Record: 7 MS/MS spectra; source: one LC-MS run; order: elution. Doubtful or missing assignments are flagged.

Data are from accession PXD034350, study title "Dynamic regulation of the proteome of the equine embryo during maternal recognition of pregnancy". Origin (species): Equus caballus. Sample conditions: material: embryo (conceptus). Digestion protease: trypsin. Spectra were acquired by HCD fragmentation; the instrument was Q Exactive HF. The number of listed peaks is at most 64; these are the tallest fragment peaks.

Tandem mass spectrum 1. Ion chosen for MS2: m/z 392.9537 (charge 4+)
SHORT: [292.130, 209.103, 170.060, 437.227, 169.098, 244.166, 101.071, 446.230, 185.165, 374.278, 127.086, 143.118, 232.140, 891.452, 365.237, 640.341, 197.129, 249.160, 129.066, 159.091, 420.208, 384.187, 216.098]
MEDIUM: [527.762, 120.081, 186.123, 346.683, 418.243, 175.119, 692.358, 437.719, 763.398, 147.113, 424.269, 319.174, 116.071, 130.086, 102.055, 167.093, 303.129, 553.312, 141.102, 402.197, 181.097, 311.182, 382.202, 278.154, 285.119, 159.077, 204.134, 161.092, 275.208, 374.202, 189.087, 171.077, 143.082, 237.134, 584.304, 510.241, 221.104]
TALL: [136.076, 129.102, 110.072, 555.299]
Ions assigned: -
Top hit: no reliable match
Precursor neutral mass: 1567.786 Da

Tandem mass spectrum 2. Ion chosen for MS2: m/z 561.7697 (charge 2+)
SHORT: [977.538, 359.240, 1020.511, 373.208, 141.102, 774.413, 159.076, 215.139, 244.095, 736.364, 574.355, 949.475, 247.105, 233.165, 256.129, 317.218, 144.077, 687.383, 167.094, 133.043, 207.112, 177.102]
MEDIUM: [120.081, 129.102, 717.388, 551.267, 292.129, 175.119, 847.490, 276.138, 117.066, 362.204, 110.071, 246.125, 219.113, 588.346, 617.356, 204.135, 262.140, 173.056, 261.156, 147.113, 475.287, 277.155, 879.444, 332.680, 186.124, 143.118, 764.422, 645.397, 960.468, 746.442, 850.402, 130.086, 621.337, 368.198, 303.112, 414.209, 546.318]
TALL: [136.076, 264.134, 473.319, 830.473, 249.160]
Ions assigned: 120.081 [imm F], 173.056 [b2], 175.119 [y1], 244.095 [b3], 546.318 [y3], 617.356 [y4], 764.422 [y5], 879.444 [y6]
Top hit: DGADFAK[Carbamidomethyl]WR, probability 0.40
Precursor neutral mass: 1121.525 Da

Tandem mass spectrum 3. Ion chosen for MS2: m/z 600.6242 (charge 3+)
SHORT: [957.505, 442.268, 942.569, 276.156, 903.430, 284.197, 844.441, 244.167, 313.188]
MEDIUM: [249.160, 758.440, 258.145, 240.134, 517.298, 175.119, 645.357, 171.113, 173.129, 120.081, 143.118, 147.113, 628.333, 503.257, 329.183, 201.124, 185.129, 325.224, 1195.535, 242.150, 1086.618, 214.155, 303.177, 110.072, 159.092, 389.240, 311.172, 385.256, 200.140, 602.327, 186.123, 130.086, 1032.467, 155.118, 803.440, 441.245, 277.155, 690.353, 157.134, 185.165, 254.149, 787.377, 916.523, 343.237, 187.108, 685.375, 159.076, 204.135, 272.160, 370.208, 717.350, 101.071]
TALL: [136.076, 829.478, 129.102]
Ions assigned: 136.076 [imm Y], 159.092 [imm W], 175.119 [y1], 249.160 [a2], 277.155 [b2], 311.172 [int(AEK-H2O)], 329.183 [int(AEK)], 442.268 [int(LAEK)], 503.257 [y4], 602.327 [y5], 717.350 [y6], 903.430 [y7], 1032.467 [y8], 1195.535 [y9]
Top hit: YLAEKYEWDVAE[Carbamidomethyl]AR, probability 0.50
Precursor neutral mass: 1798.851 Da

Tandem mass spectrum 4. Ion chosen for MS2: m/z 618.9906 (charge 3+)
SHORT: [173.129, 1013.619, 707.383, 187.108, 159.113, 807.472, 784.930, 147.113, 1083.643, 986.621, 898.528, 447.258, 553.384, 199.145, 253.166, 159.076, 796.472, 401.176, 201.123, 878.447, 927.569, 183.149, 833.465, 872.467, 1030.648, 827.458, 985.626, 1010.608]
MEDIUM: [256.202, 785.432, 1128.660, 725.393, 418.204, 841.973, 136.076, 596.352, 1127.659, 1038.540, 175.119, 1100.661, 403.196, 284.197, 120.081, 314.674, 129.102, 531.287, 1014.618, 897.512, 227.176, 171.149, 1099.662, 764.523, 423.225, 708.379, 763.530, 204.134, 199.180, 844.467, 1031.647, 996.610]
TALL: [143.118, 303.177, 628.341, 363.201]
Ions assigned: 120.081 [imm F], 129.102 [y1-H2O], 147.113 [y1], 159.113 [a2], 187.108 [b2], 872.467 [y7], 878.447 [y15++]
Top hit: VSLDVNHFAPE[Carbamidomethyl]ELTVK, probability 0.20; or VSLDVNHFAPEE[Carbamidomethyl]LTVK, probability 0.15
Localization is not certain.
Precursor neutral mass: 1853.950 Da

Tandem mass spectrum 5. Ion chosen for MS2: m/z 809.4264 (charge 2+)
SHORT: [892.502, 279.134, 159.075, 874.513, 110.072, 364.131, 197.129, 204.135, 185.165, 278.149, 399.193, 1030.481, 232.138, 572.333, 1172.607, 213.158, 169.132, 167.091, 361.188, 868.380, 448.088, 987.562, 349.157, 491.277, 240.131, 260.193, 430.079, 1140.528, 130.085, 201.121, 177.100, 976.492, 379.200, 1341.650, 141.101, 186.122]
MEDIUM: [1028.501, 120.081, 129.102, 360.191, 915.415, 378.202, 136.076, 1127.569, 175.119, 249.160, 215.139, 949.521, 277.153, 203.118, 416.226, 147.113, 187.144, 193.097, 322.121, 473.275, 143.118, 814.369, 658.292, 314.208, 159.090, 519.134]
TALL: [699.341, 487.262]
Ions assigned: -
Top hit: not identified
Precursor neutral mass: 1616.838 Da

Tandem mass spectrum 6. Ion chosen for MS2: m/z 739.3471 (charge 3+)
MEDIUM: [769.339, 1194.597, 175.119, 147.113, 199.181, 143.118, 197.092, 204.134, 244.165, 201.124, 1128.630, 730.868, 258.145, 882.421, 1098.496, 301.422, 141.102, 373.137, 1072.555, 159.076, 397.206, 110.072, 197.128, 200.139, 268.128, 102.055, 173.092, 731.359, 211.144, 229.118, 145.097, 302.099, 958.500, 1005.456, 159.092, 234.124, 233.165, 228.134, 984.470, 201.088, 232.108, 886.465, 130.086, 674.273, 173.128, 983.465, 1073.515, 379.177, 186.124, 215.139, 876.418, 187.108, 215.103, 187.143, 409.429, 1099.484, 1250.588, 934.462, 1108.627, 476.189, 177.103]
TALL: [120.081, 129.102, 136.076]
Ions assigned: 102.055 [imm E], 120.081 [imm F], 129.102 [y1-H2O], 130.086 [y1-NH3], 136.076 [imm Y], 145.097 [a2], 147.113 [y1], 173.092 [b2], 373.137 [int(D[Carbamidomethyl]EA)], 397.206 [y3], 674.273 [b6-H2O], 769.339 [y6], 876.418 [b8], 882.421 [y7], 983.465 [y8], 984.470 [y8 isotope], 1005.456 [b9], 1098.496 [y9]
Top hit: TAFD[Carbamidomethyl]EAIAELDTLNEESYK, probability 0.35; or TAFDE[Carbamidomethyl]AIAELDTLNEESYK, probability 0.30; or [Carbamidomethyl]-TAFDEAIAELDTLNEESYK, probability 0.05
Localization is not certain.
Precursor neutral mass: 2215.019 Da

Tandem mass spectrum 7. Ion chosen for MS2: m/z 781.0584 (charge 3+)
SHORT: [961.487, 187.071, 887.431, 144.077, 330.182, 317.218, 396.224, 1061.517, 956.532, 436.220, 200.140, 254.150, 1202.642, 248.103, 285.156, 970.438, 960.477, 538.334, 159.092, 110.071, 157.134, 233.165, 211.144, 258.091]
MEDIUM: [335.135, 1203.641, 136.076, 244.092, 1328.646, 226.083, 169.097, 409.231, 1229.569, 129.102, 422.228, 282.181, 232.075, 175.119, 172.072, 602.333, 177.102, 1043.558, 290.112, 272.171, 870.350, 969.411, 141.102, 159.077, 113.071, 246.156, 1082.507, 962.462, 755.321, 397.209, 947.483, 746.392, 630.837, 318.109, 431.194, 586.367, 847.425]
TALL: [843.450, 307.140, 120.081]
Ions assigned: 110.071 [imm H], 120.081 [imm F], 136.076 [imm Y], 141.102 [int(PA-CO)], 144.077 [a1], 159.077 [int(AD-CO)], 169.097 [int(PA)], 172.072 [b1], 175.119 [y1], 187.071 [int(AD)], 211.144 [int(LP)], 232.075 [int(C[Carbamidomethyl]A)], 272.171 [y2], 282.181 [int(LPA)], 285.156 [int(ING)], 307.140 [a2], 318.109 [b2-NH3], 335.135 [b2], 396.224 [int(PAIN)], 409.231 [y3], 431.194 [b3-NH3], 755.321 [y6], 870.350 [y7], 947.483 [y17++], 969.411 [y8], 1082.507 [y9], 1229.569 [y10], 1328.646 [y11]
Top hit: [Carbamidomethyl]-NYLPAINGIVFLVDC[Carbamidomethyl]ADHPR, probability 0.85
Intensity explained: 51% | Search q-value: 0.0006 | Taxon: Equus caballus | Precursor neutral mass: 2340.153 Da | Order taken from the database: P4-I9, C15-D17